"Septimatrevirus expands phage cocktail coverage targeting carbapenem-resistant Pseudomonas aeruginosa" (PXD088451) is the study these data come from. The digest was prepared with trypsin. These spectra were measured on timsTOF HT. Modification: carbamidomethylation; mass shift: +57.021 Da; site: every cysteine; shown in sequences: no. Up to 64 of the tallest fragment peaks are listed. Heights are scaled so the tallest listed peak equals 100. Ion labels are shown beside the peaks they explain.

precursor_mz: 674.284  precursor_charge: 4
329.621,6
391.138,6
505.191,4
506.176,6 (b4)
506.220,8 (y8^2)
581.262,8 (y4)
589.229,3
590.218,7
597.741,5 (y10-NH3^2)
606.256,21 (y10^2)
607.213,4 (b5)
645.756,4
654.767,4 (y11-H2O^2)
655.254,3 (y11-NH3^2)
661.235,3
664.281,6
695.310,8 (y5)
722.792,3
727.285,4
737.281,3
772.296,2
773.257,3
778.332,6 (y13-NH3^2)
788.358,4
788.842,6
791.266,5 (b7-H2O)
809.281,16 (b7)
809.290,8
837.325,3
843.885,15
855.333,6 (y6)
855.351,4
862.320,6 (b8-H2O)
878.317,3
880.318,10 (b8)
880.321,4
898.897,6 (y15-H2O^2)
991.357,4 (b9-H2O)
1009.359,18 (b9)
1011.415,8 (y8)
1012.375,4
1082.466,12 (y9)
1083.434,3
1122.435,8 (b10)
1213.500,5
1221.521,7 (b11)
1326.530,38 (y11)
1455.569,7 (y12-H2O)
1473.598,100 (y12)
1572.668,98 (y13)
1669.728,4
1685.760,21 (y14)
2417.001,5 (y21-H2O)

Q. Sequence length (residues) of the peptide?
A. It contains 23 residues.

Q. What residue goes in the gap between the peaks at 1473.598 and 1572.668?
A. A residue mass of 99.068, that of valine (V), matches the observed gap of 99.070.

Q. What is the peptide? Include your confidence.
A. CVMDTSDAEIVFDEAGVCNHCHK
Match probability: 99%
Alternative assignments: -

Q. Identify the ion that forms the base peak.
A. Peak at m/z 1473.598, assigned y12: the last 12 residues (FDEAGVCNHCHK), charge 1+.

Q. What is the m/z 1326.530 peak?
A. Identity of m/z 1326.530: y11 - the last 11 residues (DEAGVCNHCHK), charge 1+.

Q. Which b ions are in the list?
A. b4, b5, b7, b8, b9, b10 and b11.

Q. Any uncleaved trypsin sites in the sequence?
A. Missed sites: 0.